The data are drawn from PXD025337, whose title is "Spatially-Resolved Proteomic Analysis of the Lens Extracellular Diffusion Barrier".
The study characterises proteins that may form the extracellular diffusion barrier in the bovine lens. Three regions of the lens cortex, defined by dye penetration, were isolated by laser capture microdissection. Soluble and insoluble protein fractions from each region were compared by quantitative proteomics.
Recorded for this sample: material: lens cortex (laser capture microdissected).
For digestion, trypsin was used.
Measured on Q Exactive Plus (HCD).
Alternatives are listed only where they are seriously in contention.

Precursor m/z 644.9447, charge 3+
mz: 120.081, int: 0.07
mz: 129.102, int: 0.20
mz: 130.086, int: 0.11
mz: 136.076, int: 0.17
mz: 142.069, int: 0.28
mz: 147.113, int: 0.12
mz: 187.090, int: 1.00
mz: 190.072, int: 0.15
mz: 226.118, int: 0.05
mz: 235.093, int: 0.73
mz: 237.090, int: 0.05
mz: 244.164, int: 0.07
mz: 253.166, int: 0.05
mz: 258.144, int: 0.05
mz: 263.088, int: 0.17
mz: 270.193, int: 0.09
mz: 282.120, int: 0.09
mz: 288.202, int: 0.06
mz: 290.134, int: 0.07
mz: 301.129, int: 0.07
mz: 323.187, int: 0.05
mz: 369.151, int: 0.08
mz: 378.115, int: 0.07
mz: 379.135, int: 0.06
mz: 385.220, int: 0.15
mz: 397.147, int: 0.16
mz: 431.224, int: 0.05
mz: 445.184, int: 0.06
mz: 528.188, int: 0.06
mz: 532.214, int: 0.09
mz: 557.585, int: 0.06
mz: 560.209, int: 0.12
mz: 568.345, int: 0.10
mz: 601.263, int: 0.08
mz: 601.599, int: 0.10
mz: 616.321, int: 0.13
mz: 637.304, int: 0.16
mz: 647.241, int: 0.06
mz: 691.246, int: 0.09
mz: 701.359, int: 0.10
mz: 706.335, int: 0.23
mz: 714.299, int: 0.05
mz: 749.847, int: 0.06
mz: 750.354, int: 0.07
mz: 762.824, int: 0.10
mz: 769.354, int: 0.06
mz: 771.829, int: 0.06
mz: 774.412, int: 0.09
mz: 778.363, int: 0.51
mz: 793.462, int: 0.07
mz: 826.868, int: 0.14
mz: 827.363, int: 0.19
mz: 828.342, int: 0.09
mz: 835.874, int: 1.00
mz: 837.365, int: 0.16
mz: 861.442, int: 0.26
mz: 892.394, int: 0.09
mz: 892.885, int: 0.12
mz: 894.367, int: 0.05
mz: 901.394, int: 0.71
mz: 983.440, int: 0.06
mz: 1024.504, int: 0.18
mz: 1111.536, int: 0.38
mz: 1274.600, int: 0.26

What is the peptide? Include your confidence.
MMN(+0.98)GSHYSYSENRVEK
ID confidence: 99%

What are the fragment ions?
147.113,y1
323.187,y5^2
774.412,y6
861.442,y7
431.224,y7^2
1024.504,y8
1111.536,y9
1274.600,y10
706.335,y11^2
749.847,y12^2
778.363,y13^2
835.874,y14^2
557.585,y14^3
901.394,y15^2
601.263,y15^3
263.088,b2
378.115,b3
129.102,y1-18
130.086,y1-17
258.144,y2-18
769.354,y13-18^2
826.868,y14-18^2
827.363,y14-17^2
892.394,y15-18^2
892.885,y15-17^2
528.188,b9-17^2
235.093,a2
282.120,int GSH
301.129,int HY
385.220,int RVE
397.147,int N(+0.98)GSH
445.184,int GSHY
136.076,imm Y
601.599,y15^3 13C
750.354,y12^2 13C